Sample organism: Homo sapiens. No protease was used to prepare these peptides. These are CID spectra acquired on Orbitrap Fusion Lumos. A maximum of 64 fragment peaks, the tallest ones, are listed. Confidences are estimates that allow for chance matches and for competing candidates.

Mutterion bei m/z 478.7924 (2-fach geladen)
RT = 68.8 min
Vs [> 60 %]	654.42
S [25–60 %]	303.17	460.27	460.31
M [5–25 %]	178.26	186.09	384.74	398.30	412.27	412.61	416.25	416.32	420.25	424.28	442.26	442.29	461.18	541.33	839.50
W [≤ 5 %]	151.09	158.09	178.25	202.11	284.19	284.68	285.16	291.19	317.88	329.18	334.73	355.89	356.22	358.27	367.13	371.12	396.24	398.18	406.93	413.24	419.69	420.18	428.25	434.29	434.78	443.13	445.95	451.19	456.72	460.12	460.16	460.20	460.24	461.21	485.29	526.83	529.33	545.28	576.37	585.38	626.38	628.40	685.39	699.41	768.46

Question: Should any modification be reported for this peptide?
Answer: Negative.

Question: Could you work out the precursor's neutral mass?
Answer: M = (m/z − 1.00728) × 2 = 955.570 Da.

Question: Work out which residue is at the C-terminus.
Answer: Valine, written V.

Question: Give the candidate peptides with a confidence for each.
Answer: TQVVLINAV
Confidence: near certain, 99%
Runners-up: n/a

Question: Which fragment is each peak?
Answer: 303.17 = y3, 416.25 = y4, 529.33 = y5, 628.40 = y6, 329.18 = b3, 428.25 = b4, 541.33 = b5, 654.42 = b6, 768.46 = b7, 839.50 = b8, 285.16 = y3-18

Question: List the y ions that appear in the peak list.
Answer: y3, y4, y5 and y6.

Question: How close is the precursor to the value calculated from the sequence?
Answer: Calc. m/z 478.7924, error 0.0 ppm.